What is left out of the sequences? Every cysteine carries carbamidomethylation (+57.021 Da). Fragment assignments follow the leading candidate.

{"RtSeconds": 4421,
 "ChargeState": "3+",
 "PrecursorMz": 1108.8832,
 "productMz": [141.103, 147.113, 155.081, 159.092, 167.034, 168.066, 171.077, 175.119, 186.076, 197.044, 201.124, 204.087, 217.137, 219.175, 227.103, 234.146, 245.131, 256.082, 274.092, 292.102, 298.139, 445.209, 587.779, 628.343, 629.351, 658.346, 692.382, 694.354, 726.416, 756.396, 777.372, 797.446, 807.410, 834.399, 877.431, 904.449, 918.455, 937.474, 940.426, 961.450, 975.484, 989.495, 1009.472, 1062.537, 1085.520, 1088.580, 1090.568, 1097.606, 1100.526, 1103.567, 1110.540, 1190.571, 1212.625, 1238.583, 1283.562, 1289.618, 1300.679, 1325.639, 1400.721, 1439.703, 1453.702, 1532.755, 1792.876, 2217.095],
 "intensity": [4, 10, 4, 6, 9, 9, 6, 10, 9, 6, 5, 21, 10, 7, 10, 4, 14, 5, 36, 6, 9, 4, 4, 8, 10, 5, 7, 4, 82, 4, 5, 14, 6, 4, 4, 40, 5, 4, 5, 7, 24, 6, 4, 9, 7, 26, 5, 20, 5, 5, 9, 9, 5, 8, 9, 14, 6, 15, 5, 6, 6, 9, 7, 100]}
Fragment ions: 175.119 y1 +R; 807.410 y7; 904.449 y8 +P; 975.484 y9 +A; 1103.567 y10 +Q; 1289.618 y11 +W; 692.382 b6; 1088.580 b10; 1532.755 b14; 1085.520 y10-H2O; 961.450 y16-NH3^2+; 298.139 int(PEA); 445.209 int(PEAF); 159.092 imm W
Best match: ADLRHVPEAVPEAFPELYWQAPPSYLGDR picked at isotope +1 (confidence 0.40)

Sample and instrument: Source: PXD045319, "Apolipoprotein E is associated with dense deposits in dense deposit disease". The sample derives from Homo sapiens. Sample conditions: material: laser-microdissected glomeruli (FFPE kidney biopsy); clinical group: C3 glomerulonephritis. Protease: trypsin.